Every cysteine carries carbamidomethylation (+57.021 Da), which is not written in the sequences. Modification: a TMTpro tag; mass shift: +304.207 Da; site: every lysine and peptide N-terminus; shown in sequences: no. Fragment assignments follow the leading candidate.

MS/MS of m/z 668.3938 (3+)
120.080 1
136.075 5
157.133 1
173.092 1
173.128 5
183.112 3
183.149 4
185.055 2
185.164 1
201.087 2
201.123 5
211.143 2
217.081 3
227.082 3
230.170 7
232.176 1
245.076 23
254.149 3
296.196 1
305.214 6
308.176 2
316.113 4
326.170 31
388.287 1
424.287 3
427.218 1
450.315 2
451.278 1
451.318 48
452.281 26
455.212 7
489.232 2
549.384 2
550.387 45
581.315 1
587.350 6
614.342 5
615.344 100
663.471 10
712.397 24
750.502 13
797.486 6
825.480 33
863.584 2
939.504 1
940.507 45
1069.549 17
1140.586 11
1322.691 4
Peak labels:
451.318  y1
550.387  y2
663.471  y3
750.502  y4
863.584  y5
452.281  b1
615.344  b2
712.397  b3
825.480  b4
940.507  b5
1069.549  b6
1140.586  b7
1322.691  b9-H2O
424.287  a1
587.350  a2
797.486  a4
173.092  internal EA-CO
173.128  internal LS-CO
183.112  internal LS-H2O
183.149  internal PI-CO
201.087  internal EA
201.123  internal LS
211.143  internal PI
217.081  internal DE-CO
245.076  internal DE
316.113  internal DEA
326.170  internal PID
455.212  internal PIDE
489.232  internal YPID
120.080  Imm-F
136.075  Imm-Y
305.214  whole tag
Peptide call: FYPIDEALSLVK (confidence 0.99)
Modifications: only the fixed ones
Molecular formula: C83[13C]14H153N15[15N]4O25
Calculated monoisotopic mass: 2002.1636 Da
Share of listed intensity explained: 93%
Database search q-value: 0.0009

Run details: The proteins were cleaved with trypsin. What were the spectra measured on? Orbitrap Exploris 480. Fragments with a clear isotope pattern were recalculated as singly charged ions.